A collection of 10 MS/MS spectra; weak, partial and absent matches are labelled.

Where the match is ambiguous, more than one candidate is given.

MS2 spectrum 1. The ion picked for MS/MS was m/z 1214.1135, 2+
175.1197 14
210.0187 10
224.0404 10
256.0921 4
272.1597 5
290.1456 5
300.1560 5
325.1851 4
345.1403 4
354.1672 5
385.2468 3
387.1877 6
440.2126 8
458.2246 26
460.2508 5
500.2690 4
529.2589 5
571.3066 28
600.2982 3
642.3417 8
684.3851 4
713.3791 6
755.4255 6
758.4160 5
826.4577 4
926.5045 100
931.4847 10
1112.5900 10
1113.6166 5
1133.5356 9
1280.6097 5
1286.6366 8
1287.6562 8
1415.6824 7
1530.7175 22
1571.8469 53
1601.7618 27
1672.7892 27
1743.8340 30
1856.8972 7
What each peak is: {"175.1197": "y1", "272.1597": "a3", "290.1456": "y2", "300.1560": "b3", "325.1851": "int. VPAG", "385.2468": "int. SAII", "387.1877": "b4", "440.2126": "b5-H2O", "458.2246": "b5", "460.2508": "y4", "571.3066": "b6", "684.3851": "b7", "755.4255": "b8", "758.4160": "y8", "826.4577": "b9", "926.5045": "y10", "1112.5900": "y12", "1286.6366": "y13", "1415.6824": "y14", "1530.7175": "y15", "1601.7618": "y16", "1672.7892": "y17", "1743.8340": "y18", "1856.8972": "y19"}
Possible identities:
1. ALDSAIIAAADEC[+71.0371]SVPAGGALAVDR - 0.90

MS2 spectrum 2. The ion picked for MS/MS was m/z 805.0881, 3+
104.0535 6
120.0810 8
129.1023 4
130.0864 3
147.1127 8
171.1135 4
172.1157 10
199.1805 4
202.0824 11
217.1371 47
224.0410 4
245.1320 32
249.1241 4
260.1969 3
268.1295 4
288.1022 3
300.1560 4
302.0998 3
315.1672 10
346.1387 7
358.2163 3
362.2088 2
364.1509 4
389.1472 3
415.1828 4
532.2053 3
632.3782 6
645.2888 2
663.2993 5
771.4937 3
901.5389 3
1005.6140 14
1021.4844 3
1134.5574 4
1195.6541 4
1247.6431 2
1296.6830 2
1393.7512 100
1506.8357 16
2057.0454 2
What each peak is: {"104.0535": "imm M", "120.0810": "imm F", "129.1023": "y1-H2O", "130.0864": "y1-NH3", "147.1127": "y1", "171.1135": "int. LG", "217.1371": "a2", "245.1320": "b2", "249.1241": "int. TF", "260.1969": "y2", "288.1022": "int. P[+15.9949]C[+71.0371]", "300.1560": "int. LGE", "302.0998": "int. GED", "346.1387": "int. DTF-H2O", "358.2163": "b3", "362.2088": "int. TFL", "364.1509": "int. DTF", "389.1472": "int. P[+15.9949]C[+71.0371]T", "415.1828": "int. LGED", "771.4937": "y7", "1005.6140": "y9", "1393.7512": "y12", "1506.8357": "y13"}
Possible identities:
1. MLLGEDTFLP[+15.9949]C[+71.0371]TPHGIVELLK - 0.80
2. MLLGEDTFLPC[+71.0371]TPH[+15.9949]GIVELLK - 0.05
3. another sequence or form - 0.15
The fragments leave the site open.

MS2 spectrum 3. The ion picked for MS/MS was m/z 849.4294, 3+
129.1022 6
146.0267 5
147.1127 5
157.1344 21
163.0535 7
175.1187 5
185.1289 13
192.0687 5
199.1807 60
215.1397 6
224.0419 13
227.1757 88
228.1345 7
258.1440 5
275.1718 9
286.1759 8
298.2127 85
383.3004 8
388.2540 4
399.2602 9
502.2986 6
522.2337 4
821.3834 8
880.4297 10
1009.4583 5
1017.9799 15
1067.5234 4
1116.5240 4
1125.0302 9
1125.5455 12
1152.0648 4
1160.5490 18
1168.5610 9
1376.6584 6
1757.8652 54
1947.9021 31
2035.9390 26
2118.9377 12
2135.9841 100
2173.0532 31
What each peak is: {"129.1022": "y1-H2O", "147.1127": "y1", "157.1344": "int. LA-CO", "185.1289": "int. LA", "199.1807": "a2", "215.1397": "int. IT", "227.1757": "b2", "228.1345": "int. NL", "258.1440": "y2-NH3", "275.1718": "y2", "286.1759": "int. AIT", "298.2127": "b3", "388.2540": "y3", "399.2602": "int. LAIT", "502.2986": "y4", "1009.4583": "y18-NH3²⁺", "1017.9799": "y18²⁺", "1067.5234": "y9", "1116.5240": "y20-NH3²⁺", "1125.0302": "y20²⁺", "1160.5490": "y21²⁺", "1168.5610": "y10", "1376.6584": "y12", "1947.9021": "y17", "2118.9377": "y19-NH3", "2135.9841": "y19"}
Possible identities:
1. LLAITSC[+71.0371]P[+15.9949]NGIAHTYMAAENLQK - 0.50
2. LLAITSC[+71.0371]PNGIAHTYM[+15.9949]AAENLQK - 0.30
3. LLAITSC[+71.0371]PNGIAH[+15.9949]TYMAAENLQK - 0.10
The fragments leave the site open.

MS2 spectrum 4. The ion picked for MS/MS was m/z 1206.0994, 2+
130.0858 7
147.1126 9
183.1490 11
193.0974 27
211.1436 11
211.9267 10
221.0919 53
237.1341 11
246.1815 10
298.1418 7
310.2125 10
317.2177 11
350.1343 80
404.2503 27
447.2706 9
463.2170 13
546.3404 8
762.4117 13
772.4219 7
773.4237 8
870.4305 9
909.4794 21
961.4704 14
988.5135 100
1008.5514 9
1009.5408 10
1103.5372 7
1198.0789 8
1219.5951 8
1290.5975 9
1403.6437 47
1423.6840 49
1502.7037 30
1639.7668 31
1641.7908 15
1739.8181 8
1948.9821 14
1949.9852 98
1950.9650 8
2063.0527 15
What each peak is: {"130.0858": "y1-NH3", "147.1126": "y1", "183.1490": "int. IP-CO", "193.0974": "a2", "211.1436": "int. IP", "221.0919": "b2", "237.1341": "int. VH", "246.1815": "y2", "298.1418": "int. PEA", "310.2125": "int. PIV", "317.2177": "y3", "350.1343": "b3", "404.2503": "y4", "447.2706": "int. PIVH", "463.2170": "b4", "546.3404": "int. PIVHV", "762.4117": "y7", "772.4219": "b7", "909.4794": "b8", "988.5135": "y9", "1008.5514": "b9", "1103.5372": "y10", "1403.6437": "y13", "1423.6840": "b13", "1502.7037": "y14", "1639.7668": "y15", "1948.9821": "y18"}
Possible identities:
1. GYEIPIVHVNADDPEAC[+71.0371]LSAVK - 0.90

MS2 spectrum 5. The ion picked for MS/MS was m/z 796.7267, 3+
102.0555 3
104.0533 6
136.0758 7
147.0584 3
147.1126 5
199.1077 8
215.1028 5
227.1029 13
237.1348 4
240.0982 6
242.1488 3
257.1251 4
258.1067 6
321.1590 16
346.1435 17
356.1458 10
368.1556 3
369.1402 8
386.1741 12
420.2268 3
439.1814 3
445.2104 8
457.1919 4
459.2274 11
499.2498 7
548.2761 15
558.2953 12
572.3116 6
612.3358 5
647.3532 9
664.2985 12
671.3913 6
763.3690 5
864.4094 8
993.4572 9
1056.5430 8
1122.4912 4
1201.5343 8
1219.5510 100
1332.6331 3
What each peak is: {"102.0555": "imm E", "104.0533": "imm M", "147.1126": "y1", "199.1077": "int. PE-CO", "215.1028": "b2", "227.1029": "int. PE", "240.0982": "int. QE-H2O", "242.1488": "int. IQ", "257.1251": "int. QQ", "258.1067": "int. QE", "321.1590": "y2", "346.1435": "b3", "356.1458": "int. PEE", "420.2268": "y3", "445.2104": "b4", "457.1919": "int. PEET", "459.2274": "int. DMVL", "499.2498": "int. IQQE", "558.2953": "b5", "664.2985": "y5", "763.3690": "y6", "864.4094": "y7", "993.4572": "y8", "1056.5430": "b9", "1122.4912": "y9", "1201.5343": "y10-H2O", "1219.5510": "y10", "1332.6331": "y11"}
Possible identities:
1. VDMVLIQQEIPEETVDEVC[+71.0371]K - 0.90

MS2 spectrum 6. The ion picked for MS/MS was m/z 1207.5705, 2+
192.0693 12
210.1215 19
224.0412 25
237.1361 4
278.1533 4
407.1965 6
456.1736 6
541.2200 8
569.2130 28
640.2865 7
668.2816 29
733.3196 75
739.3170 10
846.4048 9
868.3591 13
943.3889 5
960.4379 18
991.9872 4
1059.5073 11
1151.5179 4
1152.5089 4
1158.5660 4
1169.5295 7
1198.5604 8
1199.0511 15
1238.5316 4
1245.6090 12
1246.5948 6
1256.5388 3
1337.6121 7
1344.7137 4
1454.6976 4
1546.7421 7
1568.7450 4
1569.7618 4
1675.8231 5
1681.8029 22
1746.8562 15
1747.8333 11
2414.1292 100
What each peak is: {"237.1361": "int. HV", "278.1533": "y2", "407.1965": "y3", "456.1736": "int. PNDE", "541.2200": "a5", "569.2130": "b5", "640.2865": "a6", "668.2816": "b6", "733.3196": "y6", "739.3170": "b7", "846.4048": "y7", "868.3591": "b8", "960.4379": "y8", "991.9872": "y18²⁺", "1059.5073": "y9", "1151.5179": "b11-H2O", "1158.5660": "y10", "1169.5295": "b11", "1198.5604": "precursor-H2O²⁺", "1199.0511": "precursor-NH3²⁺", "1238.5316": "b12-H2O", "1245.6090": "y11", "1256.5388": "b12", "1337.6121": "b13-H2O", "1454.6976": "b14", "1568.7450": "b15", "1569.7618": "b15 M+1", "1675.8231": "y15", "1681.8029": "b16", "1746.8562": "y16", "2414.1292": "precursor"}
Possible identities:
1. C[+71.0371]AADHVAETTVSVVNLPNDEMK - 0.90

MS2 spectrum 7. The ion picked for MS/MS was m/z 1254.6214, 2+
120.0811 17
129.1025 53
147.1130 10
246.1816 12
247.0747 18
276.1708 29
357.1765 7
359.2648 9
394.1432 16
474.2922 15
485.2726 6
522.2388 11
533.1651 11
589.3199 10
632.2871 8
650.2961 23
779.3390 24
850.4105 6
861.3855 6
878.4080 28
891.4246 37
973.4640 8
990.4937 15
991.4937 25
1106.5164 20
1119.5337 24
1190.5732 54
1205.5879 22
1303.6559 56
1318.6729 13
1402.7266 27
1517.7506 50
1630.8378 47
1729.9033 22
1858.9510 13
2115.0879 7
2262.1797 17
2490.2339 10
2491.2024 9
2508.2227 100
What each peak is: {"120.0811": "imm F", "129.1025": "y1-H2O", "147.1130": "y1", "246.1816": "y2", "247.0747": "b2", "276.1708": "int. FK", "357.1765": "int. QEV", "359.2648": "y3", "394.1432": "b3", "474.2922": "y4", "485.2726": "int. KQEV", "522.2388": "b4", "533.1651": "int. C[+71.0371]QDD", "589.3199": "y5", "632.2871": "b5-H2O", "650.2961": "b5", "779.3390": "b6", "850.4105": "a7", "861.3855": "b7-NH3", "878.4080": "b7", "891.4246": "y7", "990.4937": "y8", "991.4937": "b8", "1106.5164": "b9", "1119.5337": "y9", "1190.5732": "y10", "1205.5879": "b10", "1303.6559": "y11", "1318.6729": "b11", "1402.7266": "y12", "1517.7506": "y13", "1630.8378": "y14", "1729.9033": "y15", "1858.9510": "y16", "2115.0879": "y18", "2262.1797": "y19", "2508.2227": "precursor"}
Possible identities:
1. MDFKQEVLDVLAEVC[+71.0371]QDDIVK - 0.90

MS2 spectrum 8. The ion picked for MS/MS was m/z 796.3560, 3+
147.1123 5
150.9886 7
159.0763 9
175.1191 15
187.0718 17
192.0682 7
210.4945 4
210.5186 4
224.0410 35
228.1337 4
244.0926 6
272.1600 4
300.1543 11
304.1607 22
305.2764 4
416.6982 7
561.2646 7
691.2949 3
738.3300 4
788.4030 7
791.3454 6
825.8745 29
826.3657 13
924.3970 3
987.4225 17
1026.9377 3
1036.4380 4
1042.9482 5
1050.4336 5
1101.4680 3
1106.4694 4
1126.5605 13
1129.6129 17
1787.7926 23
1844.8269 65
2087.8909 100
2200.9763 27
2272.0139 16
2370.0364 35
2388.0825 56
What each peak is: {"159.0763": "a2", "175.1191": "y1", "187.0718": "b2", "228.1337": "int. IN", "244.0926": "int. NE", "272.1600": "a3", "300.1543": "b3", "304.1607": "y2", "416.6982": "y7²⁺", "561.2646": "y5", "825.8745": "y14²⁺", "987.4225": "y17²⁺", "1787.7926": "y15", "1844.8269": "y16", "2087.8909": "y18", "2200.9763": "y19", "2272.0139": "y20"}
Possible identities:
1. DAINEGHSEVC[+71.0371]TIDRDGAEER - 0.90

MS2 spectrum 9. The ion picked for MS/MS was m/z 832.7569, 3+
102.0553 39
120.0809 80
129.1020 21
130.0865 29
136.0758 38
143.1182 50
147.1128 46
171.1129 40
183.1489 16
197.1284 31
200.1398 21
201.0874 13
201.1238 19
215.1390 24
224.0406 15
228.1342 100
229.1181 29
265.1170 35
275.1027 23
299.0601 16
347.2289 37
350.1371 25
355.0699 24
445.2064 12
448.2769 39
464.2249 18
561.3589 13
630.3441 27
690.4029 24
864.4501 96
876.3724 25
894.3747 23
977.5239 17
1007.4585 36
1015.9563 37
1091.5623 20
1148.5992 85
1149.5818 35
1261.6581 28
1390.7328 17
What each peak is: {"102.0553": "a1", "129.1020": "y1-H2O", "130.0865": "y1-NH3", "136.0758": "imm Y", "143.1182": "int. GL-CO", "147.1128": "y1", "171.1129": "int. GL", "197.1284": "int. LT-H2O", "200.1398": "int. NL-CO", "201.1238": "int. LS", "215.1390": "int. LT", "228.1342": "int. NL", "229.1181": "int. VE", "265.1170": "a2", "275.1027": "b2-H2O", "347.2289": "y3", "350.1371": "b3", "445.2064": "b4-H2O", "448.2769": "y4", "561.3589": "y5", "690.4029": "y6", "864.4501": "y7", "876.3724": "b8-H2O", "894.3747": "b8", "977.5239": "y8", "1007.4585": "b9", "1091.5623": "y9", "1148.5992": "y10", "1261.6581": "y11", "1390.7328": "y12"}
Possible identities:
1. EYGLSTNEIVELGNLC[+71.0371]ELTSLK - 0.90

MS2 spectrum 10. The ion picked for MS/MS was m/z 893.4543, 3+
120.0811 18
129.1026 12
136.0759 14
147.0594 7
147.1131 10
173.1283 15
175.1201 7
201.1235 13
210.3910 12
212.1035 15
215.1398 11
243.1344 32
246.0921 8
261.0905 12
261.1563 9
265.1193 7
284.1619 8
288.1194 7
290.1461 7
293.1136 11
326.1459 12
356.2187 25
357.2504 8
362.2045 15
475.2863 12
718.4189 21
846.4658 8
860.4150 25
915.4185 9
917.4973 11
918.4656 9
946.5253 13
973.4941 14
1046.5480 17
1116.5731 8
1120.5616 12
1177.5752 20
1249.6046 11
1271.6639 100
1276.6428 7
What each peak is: {"120.0811": "imm F", "129.1026": "y1-H2O", "136.0759": "imm Y", "147.1131": "y1", "173.1283": "a2", "201.1235": "b2", "284.1619": "b3-H2O", "326.1459": "int. PNN", "357.2504": "y3", "946.5253": "y8", "1271.6639": "y11"}
Possible identities:
1. SLTVGEMAFIC[+71.0371]AIPNNPTLYDPLK - 0.90

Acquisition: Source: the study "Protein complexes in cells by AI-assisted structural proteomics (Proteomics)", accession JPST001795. Taxonomy: Bacillus subtilis subsp. subtilis str. 168. Cells lysed with lysozyme and sonication, proteins precipitated with chloroform/methanol, reduced, alkylated with acrylamide and digested with LysC/trypsin, then cleaned on C18 StageTips; 90 min reversed-phase nanoLC on a Q Exactive HF with HCD. Sample conditions: strain: 168. The digest was prepared with trypsin.